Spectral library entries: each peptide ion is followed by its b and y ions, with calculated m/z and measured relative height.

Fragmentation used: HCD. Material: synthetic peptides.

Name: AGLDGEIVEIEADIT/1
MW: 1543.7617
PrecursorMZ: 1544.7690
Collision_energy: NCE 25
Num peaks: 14
357.177 1 b4
543.241 5 b6
656.325 16 b7
755.393 28 b8
790.383 4 y7
884.436 51 b9
889.451 6 y8
997.520 66 b10
1002.535 2 y9
1126.563 50 b11
1188.599 2 y11
1197.600 38 b12
1312.627 100 b13
1425.711 83 b14

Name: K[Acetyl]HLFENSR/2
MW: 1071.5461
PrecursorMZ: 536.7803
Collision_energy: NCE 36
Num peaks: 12
175.119 13 y1
262.151 2 y2
308.172 76 b2
376.194 13 y3
421.256 13 b3
451.728 38 y7^2
505.237 12 y4
568.324 1 b4
652.305 71 y5
765.389 100 y6
811.410 1 b6
902.448 12 y7

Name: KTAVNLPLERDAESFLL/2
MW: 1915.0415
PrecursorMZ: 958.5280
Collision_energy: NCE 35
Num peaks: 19
132.102 5 y1
230.150 13 b2
245.186 17 y2
301.187 13 b3
400.255 19 b4
514.298 7 b5
619.349 6 b11^2
627.382 29 b6
719.388 16 b13^2
762.904 20 b14^2
836.439 18 b15^2
892.981 22 b16^2
950.494 18 y8
1079.537 5 y9
1192.621 6 y10
1237.690 5 b11
1289.674 100 y11
1402.758 13 y12
1516.801 14 y13

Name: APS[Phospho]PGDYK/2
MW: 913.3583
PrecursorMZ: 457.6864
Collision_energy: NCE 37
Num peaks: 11
147.113 50 y1
169.097 24 b2
290.142 9 y5^2
310.176 100 y2
336.096 10 b3
422.168 13 y7^2
425.203 9 y3
482.225 22 y4
579.277 67 y5
605.197 5 b6
746.276 3 y6

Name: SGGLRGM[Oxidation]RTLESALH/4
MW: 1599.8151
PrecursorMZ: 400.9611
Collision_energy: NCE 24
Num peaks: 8
145.061 7 b2
156.077 14 y1
427.230 2 y4
429.559 1 y11^3
467.254 4 y12^3
486.261 55 y13^3
505.268 100 y14^3
666.838 3 b13^2

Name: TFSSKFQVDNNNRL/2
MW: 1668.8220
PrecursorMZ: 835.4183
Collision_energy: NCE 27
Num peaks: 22
249.123 22 b2
336.155 10 b3
423.187 8 b4
516.289 11 y4
551.282 19 b5
624.328 16 y10^2
630.332 51 y5
667.844 28 y11^2
698.351 27 b6
711.360 77 y12^2
745.359 42 y6
769.871 24 b13^2
784.894 13 y13^2
826.409 63 b7
844.427 47 y7
925.478 20 b8
972.486 64 y8
1040.505 20 b9
1119.554 100 y9
1247.649 15 y10
1334.681 11 y11
1421.713 18 y12

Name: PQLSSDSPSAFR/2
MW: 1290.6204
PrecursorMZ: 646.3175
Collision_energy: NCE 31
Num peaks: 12
175.119 8 y1
226.119 95 b2
339.203 25 b3
426.235 5 b4
577.309 17 y5
628.294 8 b6
664.341 44 y6
779.368 13 y7
866.400 24 y8
953.432 76 y9
1066.516 100 y10
1194.575 12 y11